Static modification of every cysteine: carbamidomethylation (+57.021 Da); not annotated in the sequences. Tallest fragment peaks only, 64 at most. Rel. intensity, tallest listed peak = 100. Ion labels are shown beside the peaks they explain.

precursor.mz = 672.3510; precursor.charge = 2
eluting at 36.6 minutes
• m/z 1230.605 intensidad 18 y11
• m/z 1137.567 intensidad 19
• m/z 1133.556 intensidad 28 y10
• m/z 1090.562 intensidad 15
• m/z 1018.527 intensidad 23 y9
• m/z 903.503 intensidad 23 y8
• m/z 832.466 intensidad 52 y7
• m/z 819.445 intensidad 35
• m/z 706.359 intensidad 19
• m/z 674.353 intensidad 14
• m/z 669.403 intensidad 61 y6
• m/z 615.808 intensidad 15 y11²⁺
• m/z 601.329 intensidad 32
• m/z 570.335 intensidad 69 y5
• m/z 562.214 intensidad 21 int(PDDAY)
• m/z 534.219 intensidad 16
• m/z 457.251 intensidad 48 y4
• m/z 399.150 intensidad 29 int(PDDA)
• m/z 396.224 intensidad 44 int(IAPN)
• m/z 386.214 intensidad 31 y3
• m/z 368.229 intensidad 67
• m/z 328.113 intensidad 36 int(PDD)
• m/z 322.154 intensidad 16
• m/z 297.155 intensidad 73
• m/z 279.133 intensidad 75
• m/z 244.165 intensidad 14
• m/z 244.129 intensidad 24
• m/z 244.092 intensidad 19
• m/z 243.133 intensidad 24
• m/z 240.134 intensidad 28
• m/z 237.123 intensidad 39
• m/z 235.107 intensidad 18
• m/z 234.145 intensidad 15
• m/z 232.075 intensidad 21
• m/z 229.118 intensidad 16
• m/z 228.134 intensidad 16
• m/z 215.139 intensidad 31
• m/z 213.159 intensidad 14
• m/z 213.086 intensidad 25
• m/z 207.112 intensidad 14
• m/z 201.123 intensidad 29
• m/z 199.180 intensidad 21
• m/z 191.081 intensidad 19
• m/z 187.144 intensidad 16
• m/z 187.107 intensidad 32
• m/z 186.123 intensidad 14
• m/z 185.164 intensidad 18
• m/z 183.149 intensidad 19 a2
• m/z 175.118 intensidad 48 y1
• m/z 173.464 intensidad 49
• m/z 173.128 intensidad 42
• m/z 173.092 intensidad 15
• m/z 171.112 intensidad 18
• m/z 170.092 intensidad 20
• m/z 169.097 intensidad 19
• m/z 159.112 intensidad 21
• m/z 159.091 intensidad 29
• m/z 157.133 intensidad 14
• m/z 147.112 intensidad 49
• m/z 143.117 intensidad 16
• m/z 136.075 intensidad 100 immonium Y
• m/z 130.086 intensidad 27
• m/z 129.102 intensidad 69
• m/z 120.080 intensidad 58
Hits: {"IPDDAYVIAPNR": "99%"}
Modifications: none
Precursor error: -0.5 ppm
Intensity explained: 34%
Bond coverage: 10 of 11
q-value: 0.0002
Stretches of unproven order: P10-N11

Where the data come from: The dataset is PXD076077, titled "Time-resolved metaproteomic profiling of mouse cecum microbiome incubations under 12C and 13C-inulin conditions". Protease used: trypsin. The measurements used Orbitrap Fusion as the mass spectrometer and HCD for fragmentation.